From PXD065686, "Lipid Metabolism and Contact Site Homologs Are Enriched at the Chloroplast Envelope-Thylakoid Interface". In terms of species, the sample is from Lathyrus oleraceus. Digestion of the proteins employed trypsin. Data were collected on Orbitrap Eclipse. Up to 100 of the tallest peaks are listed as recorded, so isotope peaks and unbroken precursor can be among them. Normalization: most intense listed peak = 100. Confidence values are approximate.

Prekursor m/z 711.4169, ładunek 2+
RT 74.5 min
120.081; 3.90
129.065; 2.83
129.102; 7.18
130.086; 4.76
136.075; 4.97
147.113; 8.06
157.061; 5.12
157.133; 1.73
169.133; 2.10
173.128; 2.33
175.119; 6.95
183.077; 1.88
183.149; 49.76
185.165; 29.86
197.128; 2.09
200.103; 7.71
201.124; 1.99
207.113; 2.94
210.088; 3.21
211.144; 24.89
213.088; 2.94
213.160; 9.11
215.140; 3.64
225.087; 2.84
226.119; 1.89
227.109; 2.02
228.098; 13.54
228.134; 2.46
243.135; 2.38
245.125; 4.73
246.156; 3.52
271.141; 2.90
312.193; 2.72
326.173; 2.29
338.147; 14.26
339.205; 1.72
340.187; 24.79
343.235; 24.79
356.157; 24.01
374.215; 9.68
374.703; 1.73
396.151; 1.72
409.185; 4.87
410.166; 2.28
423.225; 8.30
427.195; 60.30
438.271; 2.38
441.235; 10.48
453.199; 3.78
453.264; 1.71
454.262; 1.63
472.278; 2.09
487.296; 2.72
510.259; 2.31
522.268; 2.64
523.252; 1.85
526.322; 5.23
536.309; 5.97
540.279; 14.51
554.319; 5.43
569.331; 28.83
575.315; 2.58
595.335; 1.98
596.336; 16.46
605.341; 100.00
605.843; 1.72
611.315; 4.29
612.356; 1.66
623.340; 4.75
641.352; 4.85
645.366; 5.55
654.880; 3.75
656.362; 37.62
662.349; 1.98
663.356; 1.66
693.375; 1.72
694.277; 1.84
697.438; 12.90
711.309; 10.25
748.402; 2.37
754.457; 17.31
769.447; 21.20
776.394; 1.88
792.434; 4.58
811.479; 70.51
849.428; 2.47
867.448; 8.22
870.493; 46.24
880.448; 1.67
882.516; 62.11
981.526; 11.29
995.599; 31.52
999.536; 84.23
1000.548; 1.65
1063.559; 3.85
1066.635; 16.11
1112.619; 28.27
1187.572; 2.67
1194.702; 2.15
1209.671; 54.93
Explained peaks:
  147.113 y1 +K
  343.235 y3 +PV
  472.278 y4 +E
  569.331 y5 +P
  656.362 y6 +S
  769.447 y7 +L
  870.493 y8 +T
  999.536 y9 +E
  1112.619 y10 +L
  1209.671 y11 +P
  605.341 y11 2+
  654.880 y12 2+ +V
  213.160 b2 +IV
  129.102 y1-H2O
  130.086 y1-NH3
  981.526 y9-H2O
  596.336 y11-H2O 2+
  185.165 a2
  169.133 internal VP-CO
  173.128 internal LS-CO
  183.149 internal PL-CO
  197.128 internal VP
  201.124 internal LS
  211.144 internal PL
  215.140 internal TL
  243.135 internal LE
  326.173 internal EPV
  340.187 internal PLE
  423.225 internal PEPV
  441.235 internal PLET
  554.319 internal PLETL
  641.352 internal PLETLS
  605.843 y11 2+ iso1
  1000.548 y9 iso1
Shortlist:
- IVPLETLSPEPVK | 0.99
Modified residues: none | Chemical formula: C66H112N14O20 | Matched intensity: 56% | Bonds covered: 11 of 12 | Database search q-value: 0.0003 | Protein: RNA helicase (KIW84_010368, A0A9D4YJW1) | Location: 349-361 | Species: Pisum sativum | Precursor neutral mass: 1420.819 Da | Order taken from the database: P11-V12